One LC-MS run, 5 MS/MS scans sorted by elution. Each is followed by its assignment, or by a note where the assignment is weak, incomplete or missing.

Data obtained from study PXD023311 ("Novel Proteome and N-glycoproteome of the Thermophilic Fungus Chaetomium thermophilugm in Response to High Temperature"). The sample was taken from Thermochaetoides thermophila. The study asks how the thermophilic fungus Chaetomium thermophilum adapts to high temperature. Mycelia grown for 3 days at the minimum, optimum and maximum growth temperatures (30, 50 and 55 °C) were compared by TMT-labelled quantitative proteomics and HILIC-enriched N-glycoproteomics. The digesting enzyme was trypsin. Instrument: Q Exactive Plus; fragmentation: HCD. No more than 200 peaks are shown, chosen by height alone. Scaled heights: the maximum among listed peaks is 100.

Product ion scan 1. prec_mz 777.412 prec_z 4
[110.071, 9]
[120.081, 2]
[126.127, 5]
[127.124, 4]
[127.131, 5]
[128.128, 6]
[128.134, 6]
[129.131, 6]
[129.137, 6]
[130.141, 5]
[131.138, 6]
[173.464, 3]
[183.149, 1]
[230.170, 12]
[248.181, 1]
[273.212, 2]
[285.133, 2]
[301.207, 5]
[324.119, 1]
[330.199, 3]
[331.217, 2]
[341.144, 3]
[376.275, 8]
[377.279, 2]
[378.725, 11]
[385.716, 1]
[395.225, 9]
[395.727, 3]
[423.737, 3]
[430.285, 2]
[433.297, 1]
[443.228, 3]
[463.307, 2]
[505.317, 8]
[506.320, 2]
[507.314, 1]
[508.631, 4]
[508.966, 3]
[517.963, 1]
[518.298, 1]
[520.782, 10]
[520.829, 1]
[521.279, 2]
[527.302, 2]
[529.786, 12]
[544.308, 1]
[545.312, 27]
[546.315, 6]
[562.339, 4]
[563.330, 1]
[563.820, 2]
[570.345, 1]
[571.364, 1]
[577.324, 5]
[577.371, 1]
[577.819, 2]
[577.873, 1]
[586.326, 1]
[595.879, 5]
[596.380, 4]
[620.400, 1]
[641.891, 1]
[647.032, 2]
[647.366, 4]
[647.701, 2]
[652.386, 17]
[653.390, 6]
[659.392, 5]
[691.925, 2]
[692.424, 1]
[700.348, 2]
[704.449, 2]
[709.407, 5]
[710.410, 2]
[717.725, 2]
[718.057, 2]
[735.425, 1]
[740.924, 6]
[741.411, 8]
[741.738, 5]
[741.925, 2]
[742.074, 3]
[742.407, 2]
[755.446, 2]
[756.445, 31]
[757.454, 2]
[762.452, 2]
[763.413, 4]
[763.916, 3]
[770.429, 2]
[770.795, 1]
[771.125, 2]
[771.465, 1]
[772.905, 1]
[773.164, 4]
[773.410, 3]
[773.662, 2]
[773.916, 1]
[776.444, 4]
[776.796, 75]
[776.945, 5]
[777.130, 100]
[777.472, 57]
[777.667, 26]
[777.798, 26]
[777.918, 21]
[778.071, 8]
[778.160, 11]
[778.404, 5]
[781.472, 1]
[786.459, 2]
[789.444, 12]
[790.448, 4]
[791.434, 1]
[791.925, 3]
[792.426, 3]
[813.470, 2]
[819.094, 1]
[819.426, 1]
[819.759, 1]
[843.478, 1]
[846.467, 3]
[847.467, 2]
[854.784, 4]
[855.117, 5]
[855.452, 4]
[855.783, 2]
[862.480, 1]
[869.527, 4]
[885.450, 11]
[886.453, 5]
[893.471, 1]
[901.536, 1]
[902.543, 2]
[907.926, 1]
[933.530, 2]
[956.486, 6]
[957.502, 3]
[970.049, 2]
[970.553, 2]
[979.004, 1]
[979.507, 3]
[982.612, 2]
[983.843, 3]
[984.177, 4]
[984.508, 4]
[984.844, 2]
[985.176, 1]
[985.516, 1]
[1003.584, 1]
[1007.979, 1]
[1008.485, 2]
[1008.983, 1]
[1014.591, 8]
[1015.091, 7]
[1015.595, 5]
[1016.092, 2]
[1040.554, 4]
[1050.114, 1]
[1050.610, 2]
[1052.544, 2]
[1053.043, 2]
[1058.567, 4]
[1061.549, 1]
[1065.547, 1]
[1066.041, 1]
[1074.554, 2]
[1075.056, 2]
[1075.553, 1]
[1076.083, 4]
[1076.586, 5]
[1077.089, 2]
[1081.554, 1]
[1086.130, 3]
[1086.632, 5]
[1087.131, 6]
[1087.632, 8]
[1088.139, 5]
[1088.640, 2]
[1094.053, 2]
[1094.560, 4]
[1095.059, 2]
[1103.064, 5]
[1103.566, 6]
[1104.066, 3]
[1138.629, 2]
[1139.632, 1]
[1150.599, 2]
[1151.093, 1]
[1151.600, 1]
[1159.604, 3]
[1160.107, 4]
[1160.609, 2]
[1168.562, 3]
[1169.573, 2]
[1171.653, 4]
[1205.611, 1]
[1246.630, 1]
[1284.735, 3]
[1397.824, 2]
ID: unidentified

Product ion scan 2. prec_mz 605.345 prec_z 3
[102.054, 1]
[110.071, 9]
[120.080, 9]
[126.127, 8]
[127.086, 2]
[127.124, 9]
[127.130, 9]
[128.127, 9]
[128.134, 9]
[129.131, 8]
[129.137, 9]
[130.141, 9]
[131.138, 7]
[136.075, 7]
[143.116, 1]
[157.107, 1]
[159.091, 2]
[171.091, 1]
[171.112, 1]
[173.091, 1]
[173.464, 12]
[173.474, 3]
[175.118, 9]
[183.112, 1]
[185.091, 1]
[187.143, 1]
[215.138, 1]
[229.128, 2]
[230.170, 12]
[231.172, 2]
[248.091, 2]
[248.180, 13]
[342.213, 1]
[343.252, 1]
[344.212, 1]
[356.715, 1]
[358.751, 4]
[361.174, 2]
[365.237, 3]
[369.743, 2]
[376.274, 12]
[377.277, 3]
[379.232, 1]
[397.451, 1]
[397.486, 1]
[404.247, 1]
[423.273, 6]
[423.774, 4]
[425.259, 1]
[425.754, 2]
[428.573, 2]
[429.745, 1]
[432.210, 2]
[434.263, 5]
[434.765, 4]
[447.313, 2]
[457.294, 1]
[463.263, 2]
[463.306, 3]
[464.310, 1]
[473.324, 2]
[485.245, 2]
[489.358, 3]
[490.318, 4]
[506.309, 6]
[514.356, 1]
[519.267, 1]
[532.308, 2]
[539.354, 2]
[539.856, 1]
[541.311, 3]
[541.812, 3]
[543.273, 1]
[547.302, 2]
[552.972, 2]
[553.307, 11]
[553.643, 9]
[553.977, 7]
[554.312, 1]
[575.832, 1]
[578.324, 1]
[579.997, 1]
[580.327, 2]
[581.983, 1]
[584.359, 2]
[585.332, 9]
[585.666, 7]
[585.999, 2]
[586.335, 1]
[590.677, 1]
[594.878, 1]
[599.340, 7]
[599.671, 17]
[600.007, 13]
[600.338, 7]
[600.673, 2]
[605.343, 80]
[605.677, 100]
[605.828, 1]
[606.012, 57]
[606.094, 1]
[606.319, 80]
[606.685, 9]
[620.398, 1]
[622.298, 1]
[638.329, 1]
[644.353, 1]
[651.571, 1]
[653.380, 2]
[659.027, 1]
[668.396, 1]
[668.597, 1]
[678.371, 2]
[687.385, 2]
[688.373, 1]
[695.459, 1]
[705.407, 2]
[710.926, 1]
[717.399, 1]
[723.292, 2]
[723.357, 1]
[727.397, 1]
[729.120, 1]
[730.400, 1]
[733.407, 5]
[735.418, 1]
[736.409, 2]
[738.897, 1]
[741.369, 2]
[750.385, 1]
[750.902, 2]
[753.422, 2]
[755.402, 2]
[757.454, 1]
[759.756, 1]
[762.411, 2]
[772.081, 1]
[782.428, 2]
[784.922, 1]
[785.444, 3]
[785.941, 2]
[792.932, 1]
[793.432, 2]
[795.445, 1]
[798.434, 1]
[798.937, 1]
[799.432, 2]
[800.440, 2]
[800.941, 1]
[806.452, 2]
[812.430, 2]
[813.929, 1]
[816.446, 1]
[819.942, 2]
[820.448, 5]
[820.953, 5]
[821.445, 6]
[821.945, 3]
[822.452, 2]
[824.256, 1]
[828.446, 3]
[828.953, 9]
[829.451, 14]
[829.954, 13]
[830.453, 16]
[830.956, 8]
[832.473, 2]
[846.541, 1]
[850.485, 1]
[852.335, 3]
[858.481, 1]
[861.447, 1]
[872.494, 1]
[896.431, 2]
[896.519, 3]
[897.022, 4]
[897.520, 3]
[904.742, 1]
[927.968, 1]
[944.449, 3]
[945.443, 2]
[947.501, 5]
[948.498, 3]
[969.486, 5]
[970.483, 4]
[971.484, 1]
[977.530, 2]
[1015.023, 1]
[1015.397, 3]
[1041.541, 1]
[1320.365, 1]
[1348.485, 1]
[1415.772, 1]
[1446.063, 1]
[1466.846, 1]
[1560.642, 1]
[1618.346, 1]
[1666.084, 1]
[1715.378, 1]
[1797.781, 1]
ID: unidentified

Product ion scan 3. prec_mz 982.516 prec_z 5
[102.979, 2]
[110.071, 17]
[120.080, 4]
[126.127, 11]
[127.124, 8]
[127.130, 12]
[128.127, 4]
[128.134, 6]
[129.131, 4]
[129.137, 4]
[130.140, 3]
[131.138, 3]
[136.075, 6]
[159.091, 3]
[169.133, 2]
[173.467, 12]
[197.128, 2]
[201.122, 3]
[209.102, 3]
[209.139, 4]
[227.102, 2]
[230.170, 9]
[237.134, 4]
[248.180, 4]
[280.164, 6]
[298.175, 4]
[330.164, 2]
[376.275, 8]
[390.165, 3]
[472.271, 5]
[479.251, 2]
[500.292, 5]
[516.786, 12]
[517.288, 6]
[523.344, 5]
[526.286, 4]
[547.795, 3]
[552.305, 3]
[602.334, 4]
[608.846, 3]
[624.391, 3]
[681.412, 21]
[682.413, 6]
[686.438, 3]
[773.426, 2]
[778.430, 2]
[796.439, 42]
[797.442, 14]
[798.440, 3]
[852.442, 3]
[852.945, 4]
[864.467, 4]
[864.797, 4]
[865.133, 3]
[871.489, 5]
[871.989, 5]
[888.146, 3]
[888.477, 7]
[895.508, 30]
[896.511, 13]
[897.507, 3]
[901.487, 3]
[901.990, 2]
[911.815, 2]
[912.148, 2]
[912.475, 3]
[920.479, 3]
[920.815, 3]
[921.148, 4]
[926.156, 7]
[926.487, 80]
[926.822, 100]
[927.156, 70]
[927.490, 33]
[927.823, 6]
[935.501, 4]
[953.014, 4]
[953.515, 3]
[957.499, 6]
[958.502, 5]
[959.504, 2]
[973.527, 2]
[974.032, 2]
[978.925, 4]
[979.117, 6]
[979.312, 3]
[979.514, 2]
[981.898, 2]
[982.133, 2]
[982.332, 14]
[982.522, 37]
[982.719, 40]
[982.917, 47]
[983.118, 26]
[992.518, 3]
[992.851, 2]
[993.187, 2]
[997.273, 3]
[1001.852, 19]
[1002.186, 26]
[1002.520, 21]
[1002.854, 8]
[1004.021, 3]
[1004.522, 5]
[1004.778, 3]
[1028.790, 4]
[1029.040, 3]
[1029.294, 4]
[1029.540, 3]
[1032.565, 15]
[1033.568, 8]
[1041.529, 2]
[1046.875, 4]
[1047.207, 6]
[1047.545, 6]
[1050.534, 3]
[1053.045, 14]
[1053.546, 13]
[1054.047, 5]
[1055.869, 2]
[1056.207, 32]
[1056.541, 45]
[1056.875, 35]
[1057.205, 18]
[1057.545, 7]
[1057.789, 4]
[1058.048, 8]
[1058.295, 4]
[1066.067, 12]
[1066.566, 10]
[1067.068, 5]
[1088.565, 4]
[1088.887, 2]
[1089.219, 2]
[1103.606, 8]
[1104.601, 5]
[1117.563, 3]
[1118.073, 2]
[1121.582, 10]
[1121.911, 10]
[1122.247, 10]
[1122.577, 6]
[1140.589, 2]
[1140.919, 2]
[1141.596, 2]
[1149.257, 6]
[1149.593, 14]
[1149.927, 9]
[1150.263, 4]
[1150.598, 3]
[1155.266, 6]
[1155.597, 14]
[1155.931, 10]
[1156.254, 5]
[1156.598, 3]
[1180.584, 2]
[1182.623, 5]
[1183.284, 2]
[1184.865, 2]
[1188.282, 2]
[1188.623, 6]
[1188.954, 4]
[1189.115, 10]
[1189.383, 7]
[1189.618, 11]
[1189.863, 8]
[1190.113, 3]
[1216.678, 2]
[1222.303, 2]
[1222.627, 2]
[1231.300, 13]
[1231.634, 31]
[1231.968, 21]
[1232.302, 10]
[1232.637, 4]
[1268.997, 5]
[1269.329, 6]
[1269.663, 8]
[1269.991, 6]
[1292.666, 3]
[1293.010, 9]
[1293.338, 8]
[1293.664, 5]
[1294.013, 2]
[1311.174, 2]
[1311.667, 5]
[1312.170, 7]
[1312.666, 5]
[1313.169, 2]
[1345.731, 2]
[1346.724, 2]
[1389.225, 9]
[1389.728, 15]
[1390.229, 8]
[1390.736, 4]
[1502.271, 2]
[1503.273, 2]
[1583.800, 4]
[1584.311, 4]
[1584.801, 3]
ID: [TMT6plex]-SGVEIQRPWTITGFTSDEK[TMT6plex]ADPEYPVTVELAHVDGTFK[TMT6plex] at M+1 [99%]
Theoretical neutral mass: 4906.5638 Da; Cleavages seen: 24 of 37; Organism: Chaetomium thermophilum
Fragment assignments: 110.071 is Imm-H; 120.080 is Imm-F; 126.127 is reporter ion; 127.124 is reporter ion; 127.130 is reporter ion; 128.127 is reporter ion; 128.134 is reporter ion; 129.131 is reporter ion; 129.137 is reporter ion; 130.140 is reporter ion; 131.138 is reporter ion; 136.075 is Imm-Y; 159.091 is Imm-W; 169.133 is int PV-CO; 197.128 is int PV; 201.122 is int VT; 209.102 is int AH; 209.139 is int HV-CO; 227.102 is int PE; 230.170 is whole tag; 237.134 is int HV; 280.164 is int PVT-H2O; 298.175 is int PVT; 330.164 is int TVE; 376.275 is y1; 390.165 is int PEY; 500.292 is b7^2+; 516.786 is y7^2+; 517.288 is y7^2+ M+1; 523.344 is y2; 526.286 is int PVTVE; 552.305 is y8^2+; 602.334 is b4; 608.846 is y9^2+; 624.391 is y3; 681.412 is y4; 682.413 is y4 M+1; 773.426 is y12^2+; 778.430 is y5-H2O; 796.439 is y5; 797.442 is y5 M+1; 798.440 is y5 M+2; 864.467 is b19^3+; 864.797 is b19^3+ M+1; 865.133 is b19^3+ M+2; 871.489 is y14^2+; 871.989 is y14^2+ M+1; 888.146 is b20^3+; 888.477 is b20^3+ M+1; 895.508 is y6; 896.511 is y6 M+1; 897.507 is y6 M+2; 901.487 is b14^2+; 901.990 is b14^2+ M+1; 926.487 is b21^3+; 926.822 is b21^3+ M+1; 927.156 is b21^3+ M+2; 927.490 is b21^3+ M+3; 953.014 is y15^2+; 953.515 is y15^2+ M+1; 1001.852 is b23^3+; 1002.186 is b23^3+ M+1; 1002.520 is b23^3+ M+2; 1002.854 is b23^3+ M+3; 1032.565 is y7; 1033.568 is y7 M+1; 1053.045 is b17^2+; 1053.546 is b17^2+ M+1; 1054.047 is b17^2+ M+2; 1056.207 is b24^3+; 1056.541 is b24^3+ M+1; 1056.875 is b24^3+ M+2; 1057.205 is b24^3+ M+3; 1066.067 is y17^2+; 1066.566 is y17^2+ M+1; 1067.068 is y17^2+ M+2; 1088.565 is b25^3+; 1103.606 is y8; 1104.601 is y8 M+1; 1117.563 is b18^2+; 1118.073 is b18^2+ M+1; 1121.582 is b26^3+; 1121.911 is b26^3+ M+1; 1122.247 is b26^3+ M+2; 1122.577 is b26^3+ M+3; 1155.266 is b27^3+; 1155.597 is b27^3+ M+1; 1155.931 is b27^3+ M+2; 1188.282 is b28^3+; 1188.623 is b28^3+ M+1; 1188.954 is b28^3+ M+2; 1216.678 is y9; 1231.300 is b29^3+; 1231.634 is b29^3+ M+1; 1231.968 is b29^3+ M+2; 1232.302 is b29^3+ M+3; 1268.997 is b30^3+; 1269.329 is b30^3+ M+1; 1269.663 is b30^3+ M+2; 1269.991 is b30^3+ M+3; 1292.666 is b31^3+; 1293.010 is b31^3+ M+1; 1293.338 is b31^3+ M+2; 1293.664 is b31^3+ M+3; 1345.731 is y10; 1346.724 is y10 M+1; 1389.225 is b21^2+; 1389.728 is b21^2+ M+1; 1390.229 is b21^2+ M+2; 1390.736 is b21^2+ M+3; 1502.271 is b23^2+; 1503.273 is y23^2+; 1583.800 is b24^2+; 1584.311 is b24^2+ M+1; 1584.801 is b24^2+ M+2

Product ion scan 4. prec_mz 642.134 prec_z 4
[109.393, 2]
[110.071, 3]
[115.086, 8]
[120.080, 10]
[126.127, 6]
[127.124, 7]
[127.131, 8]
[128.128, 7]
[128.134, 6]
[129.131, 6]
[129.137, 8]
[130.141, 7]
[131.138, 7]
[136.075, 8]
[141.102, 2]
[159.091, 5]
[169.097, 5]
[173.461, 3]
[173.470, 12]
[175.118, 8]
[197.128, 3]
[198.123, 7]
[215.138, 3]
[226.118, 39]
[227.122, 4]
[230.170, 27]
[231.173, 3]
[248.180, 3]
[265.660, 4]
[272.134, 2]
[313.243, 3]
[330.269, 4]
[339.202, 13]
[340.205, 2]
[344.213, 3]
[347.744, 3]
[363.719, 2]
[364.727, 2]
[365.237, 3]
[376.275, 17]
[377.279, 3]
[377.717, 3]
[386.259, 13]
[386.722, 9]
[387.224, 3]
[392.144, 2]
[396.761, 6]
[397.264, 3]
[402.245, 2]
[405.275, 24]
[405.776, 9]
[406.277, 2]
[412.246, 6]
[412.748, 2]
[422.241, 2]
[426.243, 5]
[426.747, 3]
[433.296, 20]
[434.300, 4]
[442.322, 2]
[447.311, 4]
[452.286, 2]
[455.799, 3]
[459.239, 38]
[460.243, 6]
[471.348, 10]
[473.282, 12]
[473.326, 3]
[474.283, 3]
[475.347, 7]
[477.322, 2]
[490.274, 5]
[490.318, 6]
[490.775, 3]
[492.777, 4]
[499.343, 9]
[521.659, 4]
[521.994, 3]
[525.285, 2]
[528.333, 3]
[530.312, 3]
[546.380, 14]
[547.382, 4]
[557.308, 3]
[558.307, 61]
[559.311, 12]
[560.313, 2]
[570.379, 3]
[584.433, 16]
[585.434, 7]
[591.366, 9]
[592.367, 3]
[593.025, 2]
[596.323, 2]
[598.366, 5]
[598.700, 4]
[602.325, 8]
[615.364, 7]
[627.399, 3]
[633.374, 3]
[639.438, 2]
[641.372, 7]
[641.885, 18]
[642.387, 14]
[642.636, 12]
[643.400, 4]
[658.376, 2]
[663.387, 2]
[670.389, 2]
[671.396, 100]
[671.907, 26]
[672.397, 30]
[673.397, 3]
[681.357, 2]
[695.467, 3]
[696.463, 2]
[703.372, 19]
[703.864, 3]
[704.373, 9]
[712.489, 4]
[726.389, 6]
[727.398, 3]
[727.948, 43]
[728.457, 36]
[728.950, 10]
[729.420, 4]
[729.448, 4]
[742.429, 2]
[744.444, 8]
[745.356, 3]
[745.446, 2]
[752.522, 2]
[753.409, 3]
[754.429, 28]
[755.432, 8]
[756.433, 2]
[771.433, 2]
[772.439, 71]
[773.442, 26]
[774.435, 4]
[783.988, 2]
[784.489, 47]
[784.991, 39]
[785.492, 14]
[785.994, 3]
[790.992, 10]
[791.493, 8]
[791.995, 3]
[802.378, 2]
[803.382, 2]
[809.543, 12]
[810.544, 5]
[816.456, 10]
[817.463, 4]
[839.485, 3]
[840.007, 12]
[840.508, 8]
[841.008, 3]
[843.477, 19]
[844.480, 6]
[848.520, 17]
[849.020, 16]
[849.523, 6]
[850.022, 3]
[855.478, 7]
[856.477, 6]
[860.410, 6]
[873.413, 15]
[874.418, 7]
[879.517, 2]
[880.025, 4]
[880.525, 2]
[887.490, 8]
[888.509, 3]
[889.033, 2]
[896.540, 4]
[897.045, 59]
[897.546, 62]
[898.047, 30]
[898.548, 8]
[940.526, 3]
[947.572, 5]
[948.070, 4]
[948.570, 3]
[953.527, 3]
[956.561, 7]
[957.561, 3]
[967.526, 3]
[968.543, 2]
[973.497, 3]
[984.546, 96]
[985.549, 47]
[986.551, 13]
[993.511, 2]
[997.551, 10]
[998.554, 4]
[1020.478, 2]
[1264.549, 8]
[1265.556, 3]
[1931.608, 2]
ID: [TMT6plex]-NDVLTPQLIK[TMT6plex]PAITEALNR at M+1 [99%]
Theoretical neutral mass: 2563.5103 Da; Cleavages seen: 16 of 18; Organism: Chaetomium thermophilum
Fragment assignments: 126.127 is reporter ion; 127.124 is reporter ion; 127.131 is reporter ion; 128.128 is reporter ion; 128.134 is reporter ion; 129.131 is reporter ion; 129.137 is reporter ion; 130.141 is reporter ion; 131.138 is reporter ion; 141.102 is int PA-CO; 169.097 is int PA; 175.118 is y1; 197.128 is int LT-H2O; 198.123 is int PQ-CO; 215.138 is int LT; 226.118 is int PQ; 227.122 is int PQ M+1; 230.170 is whole tag; 231.173 is whole tag M+1; 272.134 is y2-NH3; 339.202 is int PQL; 340.205 is int PQL M+1; 344.213 is b1; 402.245 is y3; 452.286 is int PQLI; 459.239 is b2; 460.243 is b2 M+1; 471.348 is int IK[TMT6plex]; 473.282 is y4; 474.283 is y4 M+1; 492.777 is y9^2+; 530.312 is a3; 558.307 is b3; 559.311 is b3 M+1; 560.313 is b3 M+2; 584.433 is int LIK[TMT6plex]; 585.434 is int LIK[TMT6plex] M+1; 598.366 is y14^3+; 598.700 is y14^3+ M+1; 602.325 is y5; 639.438 is int IK[TMT6plex]PA; 641.885 is precursor^4+; 643.400 is a4; 671.396 is b4; 672.397 is b4 M+1; 673.397 is b4 M+2; 703.372 is y6; 704.373 is y6 M+1; 712.489 is int QLIK[TMT6plex]; 727.948 is y11^2+; 744.444 is a5; 745.446 is a5 M+1; 754.429 is b5-H2O; 755.432 is b5-H2O M+1; 756.433 is b5-H2O M+2; 772.439 is b5; 773.442 is b5 M+1; 784.489 is y12^2+; 784.991 is y12^2+ M+1; 785.492 is y12^2+ M+2; 785.994 is y12^2+ M+3; 790.992 is b10^2+; 791.493 is b10^2+ M+1; 791.995 is b10^2+ M+2; 809.543 is int PQLIK[TMT6plex]; 810.544 is int PQLIK[TMT6plex] M+1; 816.456 is y7; 817.463 is y7 M+1; 840.007 is y13-NH3^2+; 840.508 is y13-NH3^2+ M+1; 841.008 is y13-NH3^2+ M+2; 848.520 is y13^2+; 849.020 is y13^2+ M+1; 849.523 is y13^2+ M+2; 850.022 is y13^2+ M+3; 887.490 is y8; 897.045 is y14^2+; 897.546 is y14^2+ M+1; 898.047 is y14^2+ M+2; 898.548 is y14^2+ M+3; 947.572 is y15^2+; 948.070 is y15^2+ M+1; 948.570 is y15^2+ M+2; 967.526 is y9-NH3; 984.546 is y9; 985.549 is y9 M+1; 986.551 is y9 M+2; 997.551 is b7; 998.554 is b7 M+1

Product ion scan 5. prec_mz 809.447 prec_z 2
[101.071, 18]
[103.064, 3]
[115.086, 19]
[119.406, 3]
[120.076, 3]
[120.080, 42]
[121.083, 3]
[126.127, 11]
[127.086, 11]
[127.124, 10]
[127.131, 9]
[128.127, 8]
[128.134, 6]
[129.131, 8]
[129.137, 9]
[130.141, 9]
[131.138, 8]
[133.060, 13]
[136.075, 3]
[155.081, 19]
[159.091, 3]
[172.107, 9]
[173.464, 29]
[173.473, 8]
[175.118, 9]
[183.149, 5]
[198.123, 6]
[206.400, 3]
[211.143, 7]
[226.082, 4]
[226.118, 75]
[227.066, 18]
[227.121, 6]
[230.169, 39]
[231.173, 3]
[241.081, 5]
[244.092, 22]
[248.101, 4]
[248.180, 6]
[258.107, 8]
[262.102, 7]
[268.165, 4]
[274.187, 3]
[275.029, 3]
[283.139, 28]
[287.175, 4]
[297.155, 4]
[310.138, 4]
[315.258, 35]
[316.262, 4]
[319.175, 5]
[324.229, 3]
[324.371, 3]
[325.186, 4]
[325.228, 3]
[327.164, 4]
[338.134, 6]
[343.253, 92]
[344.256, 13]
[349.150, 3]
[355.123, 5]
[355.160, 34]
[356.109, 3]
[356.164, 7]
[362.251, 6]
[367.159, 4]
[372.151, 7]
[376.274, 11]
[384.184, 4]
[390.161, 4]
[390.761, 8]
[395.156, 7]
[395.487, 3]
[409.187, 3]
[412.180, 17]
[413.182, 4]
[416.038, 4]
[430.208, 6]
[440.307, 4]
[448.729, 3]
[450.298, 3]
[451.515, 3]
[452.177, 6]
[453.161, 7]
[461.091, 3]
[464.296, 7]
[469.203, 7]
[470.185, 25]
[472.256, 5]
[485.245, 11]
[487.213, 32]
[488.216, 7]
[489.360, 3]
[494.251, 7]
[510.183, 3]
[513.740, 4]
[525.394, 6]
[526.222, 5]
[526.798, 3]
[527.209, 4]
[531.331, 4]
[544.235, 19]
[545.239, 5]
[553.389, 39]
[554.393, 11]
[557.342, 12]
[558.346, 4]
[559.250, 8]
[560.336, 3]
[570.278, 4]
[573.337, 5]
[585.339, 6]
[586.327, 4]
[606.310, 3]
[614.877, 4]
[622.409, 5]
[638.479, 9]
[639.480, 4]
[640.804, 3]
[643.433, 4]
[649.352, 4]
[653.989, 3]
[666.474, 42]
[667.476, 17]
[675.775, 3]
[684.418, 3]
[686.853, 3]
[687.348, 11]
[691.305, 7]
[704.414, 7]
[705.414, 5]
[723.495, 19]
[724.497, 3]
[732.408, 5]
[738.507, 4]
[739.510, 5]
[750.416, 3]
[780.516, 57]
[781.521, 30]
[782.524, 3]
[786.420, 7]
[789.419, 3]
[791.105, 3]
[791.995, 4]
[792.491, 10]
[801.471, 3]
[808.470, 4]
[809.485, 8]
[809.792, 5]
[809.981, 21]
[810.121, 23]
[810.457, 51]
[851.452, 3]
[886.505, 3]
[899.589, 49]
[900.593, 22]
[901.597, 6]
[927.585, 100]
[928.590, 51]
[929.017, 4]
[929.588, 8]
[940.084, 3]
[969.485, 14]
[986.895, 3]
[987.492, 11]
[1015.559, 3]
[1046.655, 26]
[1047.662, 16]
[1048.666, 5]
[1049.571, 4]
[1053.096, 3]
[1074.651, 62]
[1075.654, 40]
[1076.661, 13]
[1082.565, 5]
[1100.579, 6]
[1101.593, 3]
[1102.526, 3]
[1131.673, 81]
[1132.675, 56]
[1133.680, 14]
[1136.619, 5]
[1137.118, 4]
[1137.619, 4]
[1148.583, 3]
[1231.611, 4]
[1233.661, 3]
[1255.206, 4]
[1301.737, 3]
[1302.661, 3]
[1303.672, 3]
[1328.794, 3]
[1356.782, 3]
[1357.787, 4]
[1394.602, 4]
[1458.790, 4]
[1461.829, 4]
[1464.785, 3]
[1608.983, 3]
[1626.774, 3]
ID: [TMT6plex]-IPLIGGFFGPQEN [99%]
Theoretical neutral mass: 1616.8765 Da; Cleavages seen: 12 of 12; Organism: Chaetomium thermophilum
Fragment assignments: 101.071 is Imm-Q; 120.080 is Imm-F; 121.083 is Imm-F M+1; 126.127 is reporter ion; 127.086 is int GP-CO; 127.124 is reporter ion; 127.131 is reporter ion; 128.127 is reporter ion; 128.134 is reporter ion; 129.131 is reporter ion; 129.137 is reporter ion; 130.141 is reporter ion; 131.138 is reporter ion; 133.060 is y1; 155.081 is int GP; 183.149 is int PL-CO; 198.123 is int PQ-CO; 211.143 is int PL; 226.118 is int PQ; 227.121 is int PQ M+1; 230.169 is whole tag; 231.173 is whole tag M+1; 244.092 is y2-H2O; 258.107 is int QE; 262.102 is y2; 283.139 is int GPQ; 315.258 is a1; 316.262 is a1 M+1; 324.229 is int PLI; 343.253 is b1; 344.256 is b1 M+1; 355.160 is int PQE; 356.164 is int PQE M+1; 372.151 is y3-H2O; 390.161 is y3; 409.187 is int GGFF; 412.180 is int GPQE; 413.182 is int GPQE M+1; 430.208 is int FGPQ; 440.307 is b2; 469.203 is y4-H2O; 470.185 is y4-NH3; 487.213 is y4; 488.216 is y4 M+1; 525.394 is a3; 526.222 is y5-H2O; 527.209 is y5-NH3; 544.235 is y5; 545.239 is y5 M+1; 553.389 is b3; 554.393 is b3 M+1; 585.339 is int PLIGGF; 638.479 is a4; 639.480 is a4 M+1; 666.474 is b4; 667.476 is b4 M+1; 691.305 is y6; 723.495 is b5; 724.497 is b5 M+1; 780.516 is b6; 781.521 is b6 M+1; 782.524 is b6 M+2; 899.589 is a7; 900.593 is a7 M+1; 901.597 is a7 M+2; 927.585 is b7; 928.590 is b7 M+1; 929.588 is b7 M+2; 1046.655 is a8; 1047.662 is a8 M+1; 1048.666 is a8 M+2; 1074.651 is b8; 1075.654 is b8 M+1; 1076.661 is b8 M+2; 1131.673 is b9; 1132.675 is b9 M+1; 1133.680 is b9 M+2; 1328.794 is a11; 1356.782 is b11; 1357.787 is b11 M+1